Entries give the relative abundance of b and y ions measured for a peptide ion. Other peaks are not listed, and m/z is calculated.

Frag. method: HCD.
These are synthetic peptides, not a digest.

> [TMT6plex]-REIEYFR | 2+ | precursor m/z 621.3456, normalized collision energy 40
175.119=100% y1
322.187=18% y2
379.224=33% b4++
386.271=16% b1
460.756=10% b5++
485.251=34% y3
515.314=7% b2
614.293=6% y4
628.398=3% b3
727.377=17% y5
757.441=32% b4
856.420=25% y6
920.504=15% b5

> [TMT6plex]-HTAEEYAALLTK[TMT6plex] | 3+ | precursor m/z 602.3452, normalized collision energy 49
184.118=4% b1++
234.642=19% b2++
270.161=18% b3++
334.682=56% b4++
367.229=50% b1
376.276=69% y1
399.203=100% b5++
468.277=31% b2
477.323=100% y2
480.735=20% b6++
516.253=3% b7++
539.314=36% b3
590.407=39% y3
668.357=50% b4
703.492=8% y4
774.529=5% y5
797.399=80% b5
960.462=13% b6
1031.500=9% b7
1102.537=3% b8

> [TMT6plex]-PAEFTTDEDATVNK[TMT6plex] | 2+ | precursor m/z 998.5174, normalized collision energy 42
327.223=3% b1
376.276=52% y1
398.260=57% b2
490.319=47% y2
527.303=100% b3
589.387=20% y3
674.371=34% b4
690.435=10% y4
761.472=18% y5
775.419=16% b5
876.466=8% b6
991.493=24% b7
1005.541=4% y7
1120.536=4% b8
1221.616=2% y9
1235.563=17% b9
1306.600=4% b10

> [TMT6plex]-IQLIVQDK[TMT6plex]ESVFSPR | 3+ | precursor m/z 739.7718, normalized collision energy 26
175.119=6% y1
272.172=7% y2
343.254=20% b1
359.204=4% y3
471.313=8% b2
506.272=4% y4
584.397=5% b3
589.840=100% y8++
647.354=6% y9++
692.373=10% y6
697.481=6% b4
711.383=7% y10++
760.917=8% y11++
763.471=23% b9++
796.549=4% b5
817.459=6% y12++
856.522=7% b11++
874.001=9% y13++
930.056=9% b12++
938.031=18% y14++
973.572=7% b13++
1039.635=21% b7

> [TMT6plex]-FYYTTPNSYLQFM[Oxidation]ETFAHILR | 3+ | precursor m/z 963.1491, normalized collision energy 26
175.119=15% y1
288.203=18% y2
377.239=8% b1
401.287=12% y3
538.346=30% y4
540.302=8% b2
567.292=7% y9++
609.383=18% y5
640.826=22% y10++
703.365=18% b3
704.856=15% y11++
756.452=17% y6
761.398=16% y12++
804.413=22% b4
842.929=8% y13++
857.499=24% y7
886.445=10% y14++
905.461=100% b5
986.542=33% y8
991.993=19% y16++
1116.556=13% b7
1133.577=23% y9
1203.588=12% b8
1280.646=31% y10
1357.164=8% b20++
1366.652=22% b9
1408.704=16% y11
1479.736=16% b10
1521.788=7% y12